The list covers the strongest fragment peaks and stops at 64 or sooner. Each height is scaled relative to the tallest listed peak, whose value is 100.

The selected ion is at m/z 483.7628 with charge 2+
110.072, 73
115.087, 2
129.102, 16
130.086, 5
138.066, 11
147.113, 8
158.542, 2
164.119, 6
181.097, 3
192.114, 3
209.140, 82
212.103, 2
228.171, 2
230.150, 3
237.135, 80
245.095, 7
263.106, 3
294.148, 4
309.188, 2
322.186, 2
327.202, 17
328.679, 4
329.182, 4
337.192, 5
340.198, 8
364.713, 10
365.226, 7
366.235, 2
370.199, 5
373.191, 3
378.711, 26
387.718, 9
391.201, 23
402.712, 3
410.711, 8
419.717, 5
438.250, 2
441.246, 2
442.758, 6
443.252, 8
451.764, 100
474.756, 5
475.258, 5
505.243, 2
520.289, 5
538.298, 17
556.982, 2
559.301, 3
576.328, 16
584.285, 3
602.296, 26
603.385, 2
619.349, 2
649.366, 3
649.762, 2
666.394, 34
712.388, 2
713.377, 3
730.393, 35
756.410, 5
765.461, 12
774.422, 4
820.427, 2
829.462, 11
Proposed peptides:
#1 HVKPNPM[Oxidation]K | confident
Elemental formula: C42H71N13O11S
Precursor error: -0.6 ppm
Backbone bonds with an ion: 7 of 7
Precursor neutral mass: 965.511 Da
Order not shown by the fragments: none
Peak identities: imm(H) at 110.072, y1-H2O at 129.102, y1-NH3 at 130.086, y1 at 147.113, a2 at 209.140, internal PN at 212.103, internal VK at 228.171, y2-CH4SO at 230.150, b2 at 237.135, internal PM[Oxidation] at 245.095, y2 at 294.148, y3-CH4SO at 327.202, b6-NH3^2 at 328.679, b6^2 at 337.192, internal KPN at 340.198, b3 at 365.226, y3-H2O at 373.191, y3 at 391.201, b7^2 at 410.711, y4-CH4SO at 441.246, parent-CH4SO^2 at 451.764, parent-H2O^2 at 474.756, parent-H2O^2 13C at 475.258, y4 at 505.243, y5-CH4SO at 538.298, b5-NH3 at 559.301, b5 at 576.328, y5 at 602.296, y6-CH4SO at 666.394, y6 at 730.393, y7-CH4SO at 765.461, y7 at 829.462

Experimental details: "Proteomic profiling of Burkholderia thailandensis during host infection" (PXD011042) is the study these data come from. The study's record names Homo sapiens and Burkholderia thailandensis. Conditions of this sample: extract: total lysate (input); fraction: gel band 10. Proteolysis: trypsin. MS instrument: Q Exactive.